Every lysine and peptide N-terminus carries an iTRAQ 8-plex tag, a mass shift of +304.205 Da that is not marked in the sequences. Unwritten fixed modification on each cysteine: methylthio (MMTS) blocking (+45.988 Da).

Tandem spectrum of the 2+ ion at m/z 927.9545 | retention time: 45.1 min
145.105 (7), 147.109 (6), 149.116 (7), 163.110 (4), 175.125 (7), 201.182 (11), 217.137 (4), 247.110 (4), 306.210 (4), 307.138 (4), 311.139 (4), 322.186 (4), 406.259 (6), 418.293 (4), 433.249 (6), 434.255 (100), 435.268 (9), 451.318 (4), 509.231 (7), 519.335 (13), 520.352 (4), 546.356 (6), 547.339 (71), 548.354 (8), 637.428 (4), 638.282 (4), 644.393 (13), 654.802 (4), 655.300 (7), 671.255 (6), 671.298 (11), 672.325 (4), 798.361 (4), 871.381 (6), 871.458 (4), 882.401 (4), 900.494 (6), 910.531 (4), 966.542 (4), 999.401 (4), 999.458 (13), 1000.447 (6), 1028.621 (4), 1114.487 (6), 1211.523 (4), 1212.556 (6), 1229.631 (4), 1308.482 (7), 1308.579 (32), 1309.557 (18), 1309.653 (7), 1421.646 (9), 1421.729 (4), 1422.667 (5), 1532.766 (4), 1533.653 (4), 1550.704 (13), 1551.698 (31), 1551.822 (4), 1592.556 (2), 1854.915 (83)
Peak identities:
ion	m/z
y5	671.298
y7	871.381
y8	999.458
y9	1114.487
y10	1211.523
y11	1308.579
y11^2	654.802
y12	1421.646
b1	434.255
b2	547.339
b3	644.393
a1	406.259
a2	519.335
precursor	1854.915
int PPDQAE	638.282
Matches:
  ELPPDQAEYCIAR [0.99]
Elemental formula: C73[13C]7H127N20[15N]O25S2
Theoretical neutral mass: 1853.8959 Da
Bonds covered: 7 of 12
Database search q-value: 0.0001
Order taken from the database: A7-E8, Y9-R13

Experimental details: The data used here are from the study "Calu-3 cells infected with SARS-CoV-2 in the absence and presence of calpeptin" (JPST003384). This one is from Homo sapiens. Peptides were produced with trypsin as the protease. Instrument: TripleTOF 5600.